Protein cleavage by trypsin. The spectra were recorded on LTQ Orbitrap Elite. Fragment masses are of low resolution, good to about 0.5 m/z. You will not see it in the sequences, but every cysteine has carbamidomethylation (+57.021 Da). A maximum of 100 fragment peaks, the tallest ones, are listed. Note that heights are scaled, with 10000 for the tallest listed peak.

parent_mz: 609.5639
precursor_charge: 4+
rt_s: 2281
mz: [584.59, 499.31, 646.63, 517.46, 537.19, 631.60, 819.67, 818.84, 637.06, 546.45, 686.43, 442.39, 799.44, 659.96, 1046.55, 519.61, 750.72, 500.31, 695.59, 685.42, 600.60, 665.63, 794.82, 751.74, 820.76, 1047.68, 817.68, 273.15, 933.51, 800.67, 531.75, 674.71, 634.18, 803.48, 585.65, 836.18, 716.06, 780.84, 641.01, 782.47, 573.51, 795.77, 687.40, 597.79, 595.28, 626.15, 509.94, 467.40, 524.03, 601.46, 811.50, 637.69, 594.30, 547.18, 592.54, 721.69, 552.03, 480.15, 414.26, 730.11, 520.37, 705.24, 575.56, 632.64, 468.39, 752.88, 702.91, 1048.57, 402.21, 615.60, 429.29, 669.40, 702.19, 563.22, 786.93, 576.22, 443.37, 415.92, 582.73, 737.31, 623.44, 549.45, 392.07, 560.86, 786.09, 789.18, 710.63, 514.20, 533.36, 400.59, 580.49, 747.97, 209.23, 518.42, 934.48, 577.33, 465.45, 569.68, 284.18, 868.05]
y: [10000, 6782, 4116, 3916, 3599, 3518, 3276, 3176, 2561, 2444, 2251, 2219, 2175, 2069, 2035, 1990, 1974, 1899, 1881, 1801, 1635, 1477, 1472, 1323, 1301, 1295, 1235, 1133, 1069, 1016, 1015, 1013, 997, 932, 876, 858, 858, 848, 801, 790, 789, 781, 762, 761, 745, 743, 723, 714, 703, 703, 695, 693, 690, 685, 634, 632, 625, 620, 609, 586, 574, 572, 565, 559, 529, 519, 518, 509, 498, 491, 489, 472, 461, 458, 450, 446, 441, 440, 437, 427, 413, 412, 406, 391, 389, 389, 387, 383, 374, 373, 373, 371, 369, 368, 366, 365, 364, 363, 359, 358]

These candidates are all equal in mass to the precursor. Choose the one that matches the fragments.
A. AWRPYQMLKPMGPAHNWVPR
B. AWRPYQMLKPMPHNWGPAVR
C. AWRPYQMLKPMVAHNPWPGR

Option B, AWRPYQMLKPMPHNWGPAVR. b and y ions with a match: 19 for A, 28 for B and 20 for C.

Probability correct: 0.99
Fragment ions:
ion	m/z
y4	442.39
y5	499.31
y6	685.42
y7	799.44
y9++	517.46
y11++	631.60
y12++	695.59
y14++	817.68
y17+++	674.71
b3	414.26
b7	933.51
b8	1046.55
b12++	750.72
b13++	818.84
b13+++	546.45
b14+++	584.59
b15+++	646.63
b16+++	665.63
y4 13C	443.37
y5 13C	500.31
b7 13C	934.48
b8 13C	1047.68